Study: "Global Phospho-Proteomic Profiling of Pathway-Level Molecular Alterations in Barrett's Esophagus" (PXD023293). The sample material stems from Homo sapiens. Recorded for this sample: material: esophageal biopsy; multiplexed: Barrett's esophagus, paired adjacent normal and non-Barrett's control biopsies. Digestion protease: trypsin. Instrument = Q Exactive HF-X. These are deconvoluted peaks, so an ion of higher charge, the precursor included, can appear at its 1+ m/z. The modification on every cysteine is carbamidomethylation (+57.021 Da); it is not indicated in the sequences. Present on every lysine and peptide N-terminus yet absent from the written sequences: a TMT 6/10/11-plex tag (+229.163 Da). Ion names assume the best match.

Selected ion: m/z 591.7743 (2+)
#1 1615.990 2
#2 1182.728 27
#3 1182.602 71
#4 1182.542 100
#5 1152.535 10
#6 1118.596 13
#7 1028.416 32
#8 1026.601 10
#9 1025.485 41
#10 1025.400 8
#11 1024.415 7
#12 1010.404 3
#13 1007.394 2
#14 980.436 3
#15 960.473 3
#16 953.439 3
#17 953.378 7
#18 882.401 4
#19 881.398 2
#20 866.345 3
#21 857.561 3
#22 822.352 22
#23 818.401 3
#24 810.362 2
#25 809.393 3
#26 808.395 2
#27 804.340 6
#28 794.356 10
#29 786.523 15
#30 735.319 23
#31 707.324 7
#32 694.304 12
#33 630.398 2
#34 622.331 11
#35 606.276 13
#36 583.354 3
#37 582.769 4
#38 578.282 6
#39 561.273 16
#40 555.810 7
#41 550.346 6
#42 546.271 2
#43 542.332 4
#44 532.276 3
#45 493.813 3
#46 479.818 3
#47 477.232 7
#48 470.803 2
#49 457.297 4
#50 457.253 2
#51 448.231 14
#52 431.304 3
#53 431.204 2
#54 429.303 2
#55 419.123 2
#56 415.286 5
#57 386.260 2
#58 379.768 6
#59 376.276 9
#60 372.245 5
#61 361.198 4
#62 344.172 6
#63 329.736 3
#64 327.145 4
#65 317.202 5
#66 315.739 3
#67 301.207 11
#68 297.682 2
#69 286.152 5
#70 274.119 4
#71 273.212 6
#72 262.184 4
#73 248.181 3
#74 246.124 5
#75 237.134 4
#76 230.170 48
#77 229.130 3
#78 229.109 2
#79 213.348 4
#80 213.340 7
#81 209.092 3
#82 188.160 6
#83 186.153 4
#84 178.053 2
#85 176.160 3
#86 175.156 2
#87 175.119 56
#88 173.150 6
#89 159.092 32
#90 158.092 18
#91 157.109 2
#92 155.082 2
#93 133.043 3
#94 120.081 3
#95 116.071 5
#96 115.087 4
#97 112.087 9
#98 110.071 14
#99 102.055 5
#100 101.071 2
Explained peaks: y1 175.119, y2 361.198, y3 448.231, y6 866.345, b1 317.202, b2 477.232, b3 606.276, b4 735.319, b5 822.352, y1-H2O 157.109, y1-NH3 158.092, y2-NH3 344.172, y3-NH3 431.204, b5-H2O 804.340, a3 578.282, a4 707.324, a5 794.356, precursor-H2O++ 582.769, precursor 1182.542, internal CEE 419.123, imm(E) 102.055, imm(R-NH3) 112.087, imm(C(cam)) 133.043, imm(W) 159.092, cleaved tag 230.170
Best hit: SCEESWR
Match confidence: 98%
Elemental formula: C46[13C]4H76N13[15N]O17S | Monoisotopic mass: 1181.5338 Da | Precursor mass error: +0.2 ppm | Bond coverage: 6 of 6 | Taxon: Homo sapiens | Measured neutral mass: 1181.534 Da | Stretches of unproven order: none